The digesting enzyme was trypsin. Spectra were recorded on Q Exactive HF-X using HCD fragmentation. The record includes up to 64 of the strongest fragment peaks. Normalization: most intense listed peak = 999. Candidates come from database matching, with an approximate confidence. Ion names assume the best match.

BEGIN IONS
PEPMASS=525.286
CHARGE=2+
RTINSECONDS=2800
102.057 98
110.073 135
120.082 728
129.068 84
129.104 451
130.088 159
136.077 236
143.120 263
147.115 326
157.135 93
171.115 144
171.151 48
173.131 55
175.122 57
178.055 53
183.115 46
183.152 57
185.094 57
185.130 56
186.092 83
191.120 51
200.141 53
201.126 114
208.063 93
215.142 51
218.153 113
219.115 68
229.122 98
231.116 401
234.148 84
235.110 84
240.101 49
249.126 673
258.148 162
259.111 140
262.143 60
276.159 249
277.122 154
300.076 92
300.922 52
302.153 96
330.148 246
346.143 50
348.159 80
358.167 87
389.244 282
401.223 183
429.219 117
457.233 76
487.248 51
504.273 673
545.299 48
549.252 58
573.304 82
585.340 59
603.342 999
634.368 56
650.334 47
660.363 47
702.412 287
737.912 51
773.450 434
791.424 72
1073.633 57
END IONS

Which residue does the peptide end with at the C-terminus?
K (lysine).

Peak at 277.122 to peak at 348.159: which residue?
The interval measures 71.037 and matches alanine (A), residue mass 71.037.

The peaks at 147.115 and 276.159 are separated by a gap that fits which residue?
It works out to 129.044, which fits glutamate (E) (residue mass 129.043).

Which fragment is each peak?
102.06	a1
120.08	immonium F
129.10	y1-H2O
130.09	y1-NH3
143.12	int AV-CO
147.12	y1
171.12	int AV
191.12	int FA-CO
201.13	int N(+0.98)L-CO
219.12	int FA
229.12	int N(+0.98)L
249.13	a2
258.15	y2-H2O
259.11	b2-H2O
276.16	y2
277.12	b2
330.15	b3-H2O
348.16	b3
358.17	int N(+0.98)LE
389.24	y3
429.22	b4-H2O
457.23	int VN(+0.98)LE
487.25	y4-NH3
504.27	y4
603.34	y5
702.41	y6
773.45	y7

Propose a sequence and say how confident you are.
EFAVVN(+0.98)LEK
Chance of being right: 0.99